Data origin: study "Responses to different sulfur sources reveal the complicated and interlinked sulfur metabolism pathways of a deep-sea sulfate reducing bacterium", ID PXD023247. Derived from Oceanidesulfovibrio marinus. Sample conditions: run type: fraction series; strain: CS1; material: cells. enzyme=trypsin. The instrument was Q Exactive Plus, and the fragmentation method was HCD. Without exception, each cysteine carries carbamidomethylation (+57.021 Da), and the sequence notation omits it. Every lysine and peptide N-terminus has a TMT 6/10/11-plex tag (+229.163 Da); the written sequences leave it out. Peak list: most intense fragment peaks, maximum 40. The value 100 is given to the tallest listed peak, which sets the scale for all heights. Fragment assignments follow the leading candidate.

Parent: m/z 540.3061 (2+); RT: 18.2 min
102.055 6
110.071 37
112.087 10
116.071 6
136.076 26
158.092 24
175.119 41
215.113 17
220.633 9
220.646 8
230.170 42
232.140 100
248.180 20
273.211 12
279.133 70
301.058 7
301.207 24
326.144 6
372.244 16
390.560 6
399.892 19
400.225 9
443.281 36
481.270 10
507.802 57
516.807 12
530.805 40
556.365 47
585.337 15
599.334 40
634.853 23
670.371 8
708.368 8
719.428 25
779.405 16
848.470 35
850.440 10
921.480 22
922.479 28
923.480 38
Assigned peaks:
| m/z | ion |
|---|---|
| 232.140 | y2 |
| 556.365 | b4 |
| 230.170 | whole tag |
| 175.119 | y1 |
| 443.281 | b3 |
| 848.470 | b6 |
| 136.076 | imm Y |
| 719.428 | b5 |
| 158.092 | y1-17 |
| 301.207 | b1 |
| 215.113 | y2-17 |
| 779.405 | y7 |
| 372.244 | b2 |
| 273.211 | a1 |
| 112.087 | imm R-17 |
| 708.368 | y6 |
| 102.055 | imm E |
Potential peptides:
#1 AAAIYEGR 99%
Chemical formula: C45[13C]4H79N12[15N]O14 | Calculated mass: 1078.5974 Da | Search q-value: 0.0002 | Protein match: Argininosuccinate synthase (argG, A0A6P1ZFM9) | Organism: Oceanidesulfovibrio marinus | Measured neutral mass: 1078.598 Da